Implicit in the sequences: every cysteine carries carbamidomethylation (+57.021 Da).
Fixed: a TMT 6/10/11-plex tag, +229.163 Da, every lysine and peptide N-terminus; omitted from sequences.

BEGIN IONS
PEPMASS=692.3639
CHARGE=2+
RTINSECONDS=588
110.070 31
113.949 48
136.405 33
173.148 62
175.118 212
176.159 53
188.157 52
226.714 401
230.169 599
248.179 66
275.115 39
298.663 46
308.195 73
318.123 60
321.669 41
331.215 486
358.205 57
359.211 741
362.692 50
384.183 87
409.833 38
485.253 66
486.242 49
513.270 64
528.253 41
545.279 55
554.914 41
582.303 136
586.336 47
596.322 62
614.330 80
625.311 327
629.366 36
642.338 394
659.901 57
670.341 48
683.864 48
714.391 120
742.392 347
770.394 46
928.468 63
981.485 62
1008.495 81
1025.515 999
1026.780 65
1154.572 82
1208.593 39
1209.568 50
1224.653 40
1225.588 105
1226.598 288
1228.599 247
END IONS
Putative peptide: EPGTQPPLCR (99%)
Modified residues: only the fixed ones | Elemental formula: C56[13C]4H99N16[15N]O18S | Matched intensity: 68% | Stretches of unproven order: P7-C9
Matched peaks: {"175.118": "y1 +R", "545.279": "y4 +PLC", "642.338": "y5 +P", "321.669": "y5(2+)", "770.394": "y6 +Q", "928.468": "y8 +GT", "1025.515": "y9 +P", "359.211": "b1 +E", "513.270": "b3 +PG", "614.330": "b4 +T", "742.392": "b5 +Q", "318.123": "y2-NH3", "528.253": "y4-NH3", "625.311": "y5-NH3", "1008.495": "y9-NH3", "596.322": "b4-H2O", "331.215": "a1", "586.336": "a4", "714.391": "a5", "683.864": "precursor-NH3(2+)", "308.195": "int(PPL)", "384.183": "int(PGTQ)", "230.169": "intact tag"}

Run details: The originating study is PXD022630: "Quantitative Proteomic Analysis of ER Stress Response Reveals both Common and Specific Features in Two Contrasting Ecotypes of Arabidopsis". The sample was obtained from Arabidopsis thaliana. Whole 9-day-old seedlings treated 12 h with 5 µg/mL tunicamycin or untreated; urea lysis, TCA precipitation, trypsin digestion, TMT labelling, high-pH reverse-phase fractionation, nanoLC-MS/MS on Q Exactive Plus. The sample: material: whole seedlings. Digested with trypsin. Which fragmentation method? HCD.